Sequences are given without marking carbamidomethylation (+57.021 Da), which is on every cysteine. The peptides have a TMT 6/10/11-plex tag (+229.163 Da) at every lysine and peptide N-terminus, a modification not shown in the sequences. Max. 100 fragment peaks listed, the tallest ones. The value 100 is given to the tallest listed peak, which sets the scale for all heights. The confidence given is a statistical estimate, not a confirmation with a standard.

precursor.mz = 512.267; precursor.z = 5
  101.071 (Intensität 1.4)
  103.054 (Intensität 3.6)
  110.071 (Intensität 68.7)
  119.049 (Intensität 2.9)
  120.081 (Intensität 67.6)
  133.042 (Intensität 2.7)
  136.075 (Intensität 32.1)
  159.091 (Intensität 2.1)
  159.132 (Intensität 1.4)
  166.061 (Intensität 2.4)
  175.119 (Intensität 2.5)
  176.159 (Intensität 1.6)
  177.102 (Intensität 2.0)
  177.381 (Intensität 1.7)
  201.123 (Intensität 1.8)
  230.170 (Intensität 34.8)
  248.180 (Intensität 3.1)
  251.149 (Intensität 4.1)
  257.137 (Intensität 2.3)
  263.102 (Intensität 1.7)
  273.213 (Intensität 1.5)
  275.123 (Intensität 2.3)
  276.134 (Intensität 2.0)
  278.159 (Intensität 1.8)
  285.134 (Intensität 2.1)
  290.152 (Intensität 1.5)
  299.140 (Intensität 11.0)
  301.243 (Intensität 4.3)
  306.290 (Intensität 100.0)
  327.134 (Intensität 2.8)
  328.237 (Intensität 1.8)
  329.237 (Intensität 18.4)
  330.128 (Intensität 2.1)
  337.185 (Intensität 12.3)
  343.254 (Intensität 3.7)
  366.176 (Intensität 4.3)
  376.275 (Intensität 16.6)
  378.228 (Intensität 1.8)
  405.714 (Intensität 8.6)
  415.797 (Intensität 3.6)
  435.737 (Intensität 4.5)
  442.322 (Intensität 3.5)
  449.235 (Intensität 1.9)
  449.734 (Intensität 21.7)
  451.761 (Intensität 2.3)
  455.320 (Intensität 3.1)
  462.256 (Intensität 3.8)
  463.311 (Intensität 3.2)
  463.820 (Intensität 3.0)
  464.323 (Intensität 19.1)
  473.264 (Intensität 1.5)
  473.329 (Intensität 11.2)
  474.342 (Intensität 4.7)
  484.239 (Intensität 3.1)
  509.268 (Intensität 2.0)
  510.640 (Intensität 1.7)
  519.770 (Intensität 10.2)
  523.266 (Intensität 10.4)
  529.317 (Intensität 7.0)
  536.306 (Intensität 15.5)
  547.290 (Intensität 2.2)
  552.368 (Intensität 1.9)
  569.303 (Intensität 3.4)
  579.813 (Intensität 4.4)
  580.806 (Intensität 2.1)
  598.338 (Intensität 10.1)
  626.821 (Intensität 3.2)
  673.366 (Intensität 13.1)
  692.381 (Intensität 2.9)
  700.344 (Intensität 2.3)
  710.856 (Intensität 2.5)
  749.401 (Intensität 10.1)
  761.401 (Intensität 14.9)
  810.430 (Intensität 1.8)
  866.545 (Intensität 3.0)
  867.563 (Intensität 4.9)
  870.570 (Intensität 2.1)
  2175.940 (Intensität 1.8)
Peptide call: VPGN[+0.9840]YHFLFDVDLHHCK
Match confidence: high, 95%
Not ruled out: none
Modified residues: deamidation on N4
Monoisotopic mass: 2556.2989 Da
Intensity explained: 61%
Bonds covered: 14 of 16
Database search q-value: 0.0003
From protein: Protein HP-20 homolog (Q2KIT0)
Location: 110-126
Taxon: Bos taurus
Neutral mass: 2556.299 Da
Residues the ladder does not order: P2-N4
Annotation: Imm-H = 110.071 | Imm-F = 120.081 | Imm-C(cam) = 133.042 | Imm-Y = 136.075 | cleaved tag = 230.170 | LH internal = 251.149 | HF-CO internal = 257.137 | FD internal = 263.102 | HH internal = 275.123 | HF internal = 285.134 | a1 = 301.243 | b1 = 329.237 | DVD internal = 330.128 | y3++ = 337.185 | DLH internal = 366.176 | y1 = 376.275 | y4++ = 405.714 | b6++ = 449.734 | a3 = 455.320 | y5++ = 462.256 | y6++ = 519.770 | b7++ = 523.266 | y2 = 536.306 | y7++ = 569.303 | b8++ = 579.813 | b4 = 598.338 | y8++ = 626.821 | y3 = 673.366 | y9++ = 700.344 | b10++ = 710.856 | b5 = 761.401 | y4 = 810.430

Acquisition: The sample derives from Bos taurus. Enzyme: trypsin. Instrument | Q Exactive Plus.